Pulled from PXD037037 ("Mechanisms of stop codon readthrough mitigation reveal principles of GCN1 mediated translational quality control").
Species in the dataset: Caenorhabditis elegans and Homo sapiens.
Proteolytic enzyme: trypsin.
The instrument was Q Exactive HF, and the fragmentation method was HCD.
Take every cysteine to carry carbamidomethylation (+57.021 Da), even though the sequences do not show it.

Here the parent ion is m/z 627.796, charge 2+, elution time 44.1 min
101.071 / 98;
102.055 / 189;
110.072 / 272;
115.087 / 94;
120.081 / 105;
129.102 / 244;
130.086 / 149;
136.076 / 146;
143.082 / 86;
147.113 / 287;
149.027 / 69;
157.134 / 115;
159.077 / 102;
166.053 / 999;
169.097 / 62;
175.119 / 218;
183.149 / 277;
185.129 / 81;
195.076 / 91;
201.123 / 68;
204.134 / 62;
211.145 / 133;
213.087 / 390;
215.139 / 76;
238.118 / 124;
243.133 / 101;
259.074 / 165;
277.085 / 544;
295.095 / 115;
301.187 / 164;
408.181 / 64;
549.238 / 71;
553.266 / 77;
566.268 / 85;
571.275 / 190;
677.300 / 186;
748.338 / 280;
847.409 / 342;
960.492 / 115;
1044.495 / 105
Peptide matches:
- AADGPHQAVLEM(ox) (0.99)
Elemental formula: C52H83N15O19S
Monoisotopic mass: 1253.5710 Da
Intensity explained: 51%
Protein's organism: Caenorhabditis elegans
Measured neutral mass: 1253.577 Da
Identified fragments: {"101.071": "immonium Q", "102.055": "immonium E", "110.072": "immonium H", "115.087": "a2", "143.082": "b2", "166.053": "y1", "215.139": "LE-CO internal", "243.133": "LE internal", "277.085": "y2-H2O", "295.095": "y2", "408.181": "y3", "549.238": "b6", "677.300": "b7", "748.338": "b8", "847.409": "b9", "960.492": "b10"}